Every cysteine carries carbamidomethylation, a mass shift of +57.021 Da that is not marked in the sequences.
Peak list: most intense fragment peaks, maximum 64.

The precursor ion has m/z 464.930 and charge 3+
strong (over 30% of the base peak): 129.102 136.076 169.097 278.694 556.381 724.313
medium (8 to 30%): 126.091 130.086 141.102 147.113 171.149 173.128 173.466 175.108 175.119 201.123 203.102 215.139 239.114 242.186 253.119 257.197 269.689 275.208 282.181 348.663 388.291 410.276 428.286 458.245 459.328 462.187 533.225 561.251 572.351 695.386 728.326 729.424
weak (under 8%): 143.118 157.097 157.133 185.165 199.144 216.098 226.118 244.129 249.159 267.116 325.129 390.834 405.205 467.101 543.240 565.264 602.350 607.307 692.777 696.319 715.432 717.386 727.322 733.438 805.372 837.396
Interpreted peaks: y1 147.113, y2 275.208, y3 388.291, y4 459.328, y5 556.381, y5++ 278.694, b2 203.102, b5 561.251, b6 724.313, b7 837.396, y1-H2O 129.102, y1-NH3 130.086, y2-H2O 257.197, b5-H2O 543.240, a2 175.108, a6 696.319, internal PA-CO 141.102, internal PA 169.097, internal IK 242.186, internal DK 244.129, internal LPA 282.181, internal PAIK 410.276, Y immonium 136.076
Proposed sequence: TTDKDYLPAIKK (near certain, 99%)
Monoisotopic mass: 1391.7660 Da | Share of listed intensity explained: 62% | Bond coverage: 8 of 11 | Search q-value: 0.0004 | Measured neutral mass: 1391.768 Da | Order not shown by the fragments: D3-D5

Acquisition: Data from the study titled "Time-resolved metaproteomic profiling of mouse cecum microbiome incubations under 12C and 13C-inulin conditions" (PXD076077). Proteins were digested with trypsin. Fragmentation by HCD; spectra measured on Orbitrap Fusion.